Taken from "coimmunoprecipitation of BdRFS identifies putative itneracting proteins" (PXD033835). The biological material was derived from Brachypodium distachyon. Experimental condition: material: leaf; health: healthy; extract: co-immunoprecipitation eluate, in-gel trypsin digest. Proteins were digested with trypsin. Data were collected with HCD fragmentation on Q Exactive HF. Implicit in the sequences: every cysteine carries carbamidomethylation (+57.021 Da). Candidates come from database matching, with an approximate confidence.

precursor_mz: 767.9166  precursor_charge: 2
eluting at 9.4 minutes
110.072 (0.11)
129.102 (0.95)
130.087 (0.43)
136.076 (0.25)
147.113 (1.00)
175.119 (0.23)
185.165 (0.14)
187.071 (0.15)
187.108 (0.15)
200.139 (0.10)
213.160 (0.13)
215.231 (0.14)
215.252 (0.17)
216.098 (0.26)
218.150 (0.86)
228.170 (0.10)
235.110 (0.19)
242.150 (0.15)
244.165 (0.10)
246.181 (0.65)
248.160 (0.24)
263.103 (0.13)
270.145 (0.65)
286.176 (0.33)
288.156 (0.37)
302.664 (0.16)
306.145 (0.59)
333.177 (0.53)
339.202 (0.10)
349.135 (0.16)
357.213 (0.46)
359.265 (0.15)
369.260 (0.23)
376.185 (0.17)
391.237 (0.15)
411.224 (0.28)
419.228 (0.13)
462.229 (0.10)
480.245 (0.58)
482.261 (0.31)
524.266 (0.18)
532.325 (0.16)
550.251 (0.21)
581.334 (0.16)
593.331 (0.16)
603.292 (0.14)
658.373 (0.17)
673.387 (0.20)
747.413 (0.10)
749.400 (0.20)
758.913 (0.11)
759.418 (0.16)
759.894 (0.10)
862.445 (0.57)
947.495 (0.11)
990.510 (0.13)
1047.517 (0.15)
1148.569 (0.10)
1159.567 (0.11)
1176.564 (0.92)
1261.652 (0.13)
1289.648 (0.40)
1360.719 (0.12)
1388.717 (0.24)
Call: RLVYTNDQGEIVK
Confidence: secure
Mods: none; Formula: C67H111N19O22; Monoisotopic mass: 1533.8151 Da; Precursor error: +2.3 ppm; Source protein: Ferredoxin--NADP reductase, chloroplastic (LOC100824314, I1HW30); Position in protein: 161-173; Measured neutral mass: 1533.819 Da
Fragment assignments: 147.113 y1+ +K, 246.181 y2+ +V, 359.265 y3+ +I, 673.387 y6+ +QGE, 369.260 b3+ +RLV, 532.325 b4+ +Y, 747.413 b6+ +TN, 862.445 b7+ +D, 1047.517 b9+ +QG, 524.266 b9++, 1176.564 b10+ +E, 1289.648 b11+ +I, 1388.717 b12+ +V, 129.102 y1-H2O+, 130.087 y1-NH3+, 228.170 y2-H2O+, 1360.719 y12-H2O+, 1148.569 a10+, 1261.652 a11+, 758.913 p-H2O++, 136.076 immonium Y, 759.418 p-H2O++ isotope